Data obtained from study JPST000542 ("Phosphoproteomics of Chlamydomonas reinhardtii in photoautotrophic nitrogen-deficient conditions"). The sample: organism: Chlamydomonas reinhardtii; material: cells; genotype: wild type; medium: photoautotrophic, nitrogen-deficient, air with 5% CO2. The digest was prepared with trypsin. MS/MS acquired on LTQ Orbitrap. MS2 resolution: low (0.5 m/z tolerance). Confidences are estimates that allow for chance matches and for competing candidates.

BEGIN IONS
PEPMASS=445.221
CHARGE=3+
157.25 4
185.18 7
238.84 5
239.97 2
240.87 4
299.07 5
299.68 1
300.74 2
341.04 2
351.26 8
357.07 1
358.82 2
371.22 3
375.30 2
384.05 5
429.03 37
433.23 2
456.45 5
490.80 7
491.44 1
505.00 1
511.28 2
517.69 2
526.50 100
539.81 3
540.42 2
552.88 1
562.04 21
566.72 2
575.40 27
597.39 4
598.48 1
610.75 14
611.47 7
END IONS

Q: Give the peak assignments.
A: 371.22: y3+ +PVR | 597.39: y5+ +PE | 456.45: y8++ +GEK | 539.81: y9++ +S(+79.97) | 575.40: y10++ +A | 384.05: y10+++ | 610.75: y11++ +A | 185.18: b2+ +LA | 490.80: y9-H3PO4++ | 526.50: y10-H3PO4++ | 562.04: y11-H3PO4++ | 511.28: b6-H3PO4+ | 598.48: y5+ isotope

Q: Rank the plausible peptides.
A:
* LAAS(+79.97)GEKPEPVR, confident, 99%

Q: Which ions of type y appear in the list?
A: y3, y5, y8, y9, y10 and y11.